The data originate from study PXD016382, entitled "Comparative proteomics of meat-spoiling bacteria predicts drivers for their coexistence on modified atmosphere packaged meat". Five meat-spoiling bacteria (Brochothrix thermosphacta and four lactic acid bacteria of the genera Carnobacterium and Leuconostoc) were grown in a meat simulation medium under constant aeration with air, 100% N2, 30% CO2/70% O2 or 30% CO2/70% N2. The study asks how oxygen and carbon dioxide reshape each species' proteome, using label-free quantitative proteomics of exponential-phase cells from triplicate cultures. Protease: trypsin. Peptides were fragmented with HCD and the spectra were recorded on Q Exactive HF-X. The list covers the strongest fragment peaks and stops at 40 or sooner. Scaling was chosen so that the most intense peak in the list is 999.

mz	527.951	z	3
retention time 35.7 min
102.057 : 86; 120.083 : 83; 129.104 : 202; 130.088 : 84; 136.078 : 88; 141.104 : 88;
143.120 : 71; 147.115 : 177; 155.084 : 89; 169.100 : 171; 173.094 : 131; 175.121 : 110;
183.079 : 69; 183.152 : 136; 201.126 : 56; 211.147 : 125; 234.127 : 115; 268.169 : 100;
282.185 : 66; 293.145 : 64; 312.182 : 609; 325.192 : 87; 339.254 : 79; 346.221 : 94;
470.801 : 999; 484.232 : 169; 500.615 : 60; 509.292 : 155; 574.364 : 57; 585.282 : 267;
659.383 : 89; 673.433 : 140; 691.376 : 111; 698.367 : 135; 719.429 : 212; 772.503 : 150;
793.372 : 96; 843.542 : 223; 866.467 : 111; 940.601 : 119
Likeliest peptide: EAGIRPIM(+15.99)ITGDHR (fairly high)
Calculated monoisotopic mass: 1580.8093 Da | Share of listed intensity explained: 38% | Source protein: P-type Ca(2+) transporter (RAK27_10050, A0AAW9K9P9) | Precursor neutral mass: 1580.831 Da
Ion assignments: y1 at 175.121, y2 at 312.182, y4 at 484.232, y5 at 585.282, y5++ at 293.145, y6 at 698.367, y12++ at 691.376, y12-CH4SO++ at 659.383, b2-H2O at 183.079, b5-H2O at 509.292, b7-H2O at 719.429, b8-H2O at 866.467, a1 at 102.057, a2 at 173.094
Probably mixed in: IPAVVEAVKK, 2+, precursor 527.34. Ions: y1 at 147.115, b2 at 211.147, b3 at 282.185, y5 at 574.364, y6 at 673.433, y7 at 772.503, y8 at 843.542, y9 at 940.601